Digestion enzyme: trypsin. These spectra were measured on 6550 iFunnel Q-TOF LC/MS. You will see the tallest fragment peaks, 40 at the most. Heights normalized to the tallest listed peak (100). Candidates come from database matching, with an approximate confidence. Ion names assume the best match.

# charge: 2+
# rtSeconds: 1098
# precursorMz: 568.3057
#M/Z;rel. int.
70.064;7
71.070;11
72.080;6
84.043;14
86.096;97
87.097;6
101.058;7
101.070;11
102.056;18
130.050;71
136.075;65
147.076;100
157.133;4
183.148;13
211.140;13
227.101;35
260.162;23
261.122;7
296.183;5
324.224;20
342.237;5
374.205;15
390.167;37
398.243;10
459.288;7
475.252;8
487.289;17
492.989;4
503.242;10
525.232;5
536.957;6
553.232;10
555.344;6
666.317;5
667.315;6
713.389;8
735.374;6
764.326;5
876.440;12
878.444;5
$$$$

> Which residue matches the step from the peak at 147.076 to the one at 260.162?
The step is 113.086; leucine or isoleucine (L/I) has residue mass 113.084 and matches it.

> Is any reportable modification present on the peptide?
Nope.

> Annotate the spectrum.
70.064 = imm P, 84.043 = imm E-H2O, 86.096 = imm L/I, 101.070 = imm Q, 102.056 = imm E, 130.050 = y1-NH3, 136.075 = imm Y, 147.076 = y1, 227.101 = internal PE, 260.162 = y2, 261.122 = b2, 324.224 = internal PIL, 374.205 = b3, 487.289 = b4, 713.389 = b6, 876.440 = b7

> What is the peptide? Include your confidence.
YPILPEYLQ
Confidence in the match: confident, 99%

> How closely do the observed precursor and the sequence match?
The theoretical value, m/z 568.3053, yields a relative error of +0.6 ppm.